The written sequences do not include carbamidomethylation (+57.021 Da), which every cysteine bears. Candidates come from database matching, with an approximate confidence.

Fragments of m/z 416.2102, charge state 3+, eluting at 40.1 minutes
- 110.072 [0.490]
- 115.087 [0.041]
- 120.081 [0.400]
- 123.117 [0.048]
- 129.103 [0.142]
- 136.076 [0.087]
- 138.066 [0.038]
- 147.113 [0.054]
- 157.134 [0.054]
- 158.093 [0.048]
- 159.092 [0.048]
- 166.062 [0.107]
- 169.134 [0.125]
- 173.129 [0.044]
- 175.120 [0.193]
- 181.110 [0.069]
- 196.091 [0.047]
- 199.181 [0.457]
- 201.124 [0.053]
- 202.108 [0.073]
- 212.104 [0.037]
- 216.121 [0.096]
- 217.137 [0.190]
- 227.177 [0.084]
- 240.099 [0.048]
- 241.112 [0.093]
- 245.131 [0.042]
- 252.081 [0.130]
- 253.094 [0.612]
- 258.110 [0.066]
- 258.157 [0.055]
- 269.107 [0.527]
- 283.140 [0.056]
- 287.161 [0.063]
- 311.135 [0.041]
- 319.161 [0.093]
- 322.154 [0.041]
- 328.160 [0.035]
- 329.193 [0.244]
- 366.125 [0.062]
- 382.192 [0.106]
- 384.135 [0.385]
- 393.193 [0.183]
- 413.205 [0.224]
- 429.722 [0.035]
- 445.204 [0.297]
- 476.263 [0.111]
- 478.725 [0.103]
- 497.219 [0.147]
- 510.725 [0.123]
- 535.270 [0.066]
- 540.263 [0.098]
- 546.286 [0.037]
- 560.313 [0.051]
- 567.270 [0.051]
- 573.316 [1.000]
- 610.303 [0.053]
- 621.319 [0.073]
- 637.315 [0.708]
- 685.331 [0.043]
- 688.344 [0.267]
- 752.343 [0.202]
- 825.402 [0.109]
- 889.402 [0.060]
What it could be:
1) IIMHDPFAM(ox)R (secure)
Molecular formula: C55H87N15O14S2 | Calculated mass: 1245.5998 Da | Explained intensity: 66% | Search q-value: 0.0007 | Observed mass: 1245.609 Da
Ions assigned: y1+ = 175.12; y2+ = 322.15; y3+ = 393.19; y4+ = 540.26; y5+ = 637.32; y5++ = 319.16; y6+ = 752.34; y7+ = 889.40; y7++ = 445.20; y8++ = 510.73; y9++ = 567.27; b2+ = 227.18; b5+ = 610.30; y1-NH3+ = 158.09; y2-CH4SO+ = 258.16; y3-CH4SO+ = 329.19; y4-CH4SO+ = 476.26; y5-CH4SO+ = 573.32; y5-CH4SO++ = 287.16; y6-CH4SO+ = 688.34; y7-CH4SO+ = 825.40; y7-CH4SO++ = 413.21; y8-CH4SO++ = 478.73; y9-CH4SO++ = 535.27; a2+ = 199.18; int IMH = 382.19; int MHD = 384.14; int IMHD = 497.22; H immonium = 110.07; F immonium = 120.08

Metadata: The sample comes from Homo sapiens. Proteins were proteolysed with trypsin. Fragment spectra were generated by HCD and measured on Q Exactive.